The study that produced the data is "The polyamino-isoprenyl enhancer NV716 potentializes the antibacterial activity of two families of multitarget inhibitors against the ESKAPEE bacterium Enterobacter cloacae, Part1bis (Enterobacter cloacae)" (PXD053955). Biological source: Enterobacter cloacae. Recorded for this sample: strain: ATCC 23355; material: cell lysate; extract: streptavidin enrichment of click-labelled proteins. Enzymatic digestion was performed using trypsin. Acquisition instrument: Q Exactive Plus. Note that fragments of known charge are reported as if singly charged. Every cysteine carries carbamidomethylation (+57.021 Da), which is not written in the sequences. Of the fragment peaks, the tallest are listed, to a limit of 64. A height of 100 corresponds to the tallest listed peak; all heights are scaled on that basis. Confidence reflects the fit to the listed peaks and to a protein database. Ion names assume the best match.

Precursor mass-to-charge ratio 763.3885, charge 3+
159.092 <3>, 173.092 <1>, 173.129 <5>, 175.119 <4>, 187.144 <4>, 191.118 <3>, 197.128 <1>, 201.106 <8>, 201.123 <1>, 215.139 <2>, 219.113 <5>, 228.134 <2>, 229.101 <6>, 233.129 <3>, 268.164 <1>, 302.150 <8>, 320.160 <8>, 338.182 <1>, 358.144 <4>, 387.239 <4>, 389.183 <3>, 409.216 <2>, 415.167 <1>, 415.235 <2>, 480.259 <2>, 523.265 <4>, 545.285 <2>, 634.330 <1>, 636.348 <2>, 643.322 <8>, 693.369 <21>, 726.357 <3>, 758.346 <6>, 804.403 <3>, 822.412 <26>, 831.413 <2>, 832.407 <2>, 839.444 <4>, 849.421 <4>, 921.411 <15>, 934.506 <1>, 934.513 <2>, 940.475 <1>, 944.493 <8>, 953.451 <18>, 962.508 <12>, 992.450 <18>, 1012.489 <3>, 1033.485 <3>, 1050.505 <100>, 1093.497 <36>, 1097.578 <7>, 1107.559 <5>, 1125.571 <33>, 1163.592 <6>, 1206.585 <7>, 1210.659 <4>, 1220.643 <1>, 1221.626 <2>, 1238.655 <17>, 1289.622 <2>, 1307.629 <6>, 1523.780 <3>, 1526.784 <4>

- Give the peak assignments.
  173.092 -> internal AT, 173.129 -> internal SL-CO, 175.119 -> y1, 201.106 -> internal PM-CO, 201.123 -> internal SL, 228.134 -> b2, 229.101 -> internal PM, 338.182 -> y2, 358.144 -> internal PME, 409.216 -> y3, 415.167 -> internal PMEG, 523.265 -> y4, 634.330 -> b6, 636.348 -> y5, 693.369 -> y6, 804.403 -> y7-H2O, 822.412 -> y7, 831.413 -> b9-H2O, 849.421 -> b9, 934.513 -> a10, 940.475 -> b18(2+), 944.493 -> b10-H2O, 953.451 -> y8, 962.508 -> b10, 1033.485 -> y9-NH3, 1050.505 -> y9, 1097.578 -> a11, 1107.559 -> b11-H2O, 1125.571 -> b11, 1163.592 -> y10, 1210.659 -> a12, 1220.643 -> b12-H2O, 1221.626 -> b12-NH3, 1238.655 -> b12, 1526.784 -> y13

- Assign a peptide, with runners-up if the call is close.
  * LNATPHGASLYLPMEGLNAYR [secure]